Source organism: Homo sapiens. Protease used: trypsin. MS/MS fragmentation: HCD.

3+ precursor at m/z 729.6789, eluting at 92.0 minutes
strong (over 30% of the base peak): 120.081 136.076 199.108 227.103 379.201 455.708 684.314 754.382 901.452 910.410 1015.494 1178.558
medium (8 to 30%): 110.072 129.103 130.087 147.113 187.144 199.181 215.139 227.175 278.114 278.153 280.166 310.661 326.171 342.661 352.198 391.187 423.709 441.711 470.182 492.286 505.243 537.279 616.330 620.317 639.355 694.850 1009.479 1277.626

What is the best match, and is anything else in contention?
TLHQGM[+15.9949]PEVYNFDFITMK
Confidence in the match: 99%

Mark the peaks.
110.07 = H immonium, 120.08 = F immonium, 129.10 = y1-H2O+, 130.09 = y1-NH3+, 136.08 = Y immonium, 147.11 = y1+, 187.14 = a2+, 199.11 = int. PE-CO, 215.14 = b2+, 227.10 = int. PE, 278.11 = int. YN, 278.15 = y2+, 326.17 = int. PEV, 342.66 = b6++, 352.20 = b3+, 379.20 = y3+, 391.19 = b7++, 455.71 = b8++, 470.18 = int. HQGM[+15.9949], 492.29 = y4+, 505.24 = b9++, 537.28 = b5+, 620.32 = b6-CH4SO+, 639.36 = y5+, 684.31 = b6+, 754.38 = y6+, 901.45 = y7+, 910.41 = b8+, 1009.48 = b9+, 1015.49 = y8+, 1178.56 = y9+, 1277.63 = y10+

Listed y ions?
y1, y2, y3, y4, y5, y6, y7, y8, y9 and y10.

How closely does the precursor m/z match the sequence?
Taking 729.6798 as the calculated m/z, the error equals -1.3 ppm.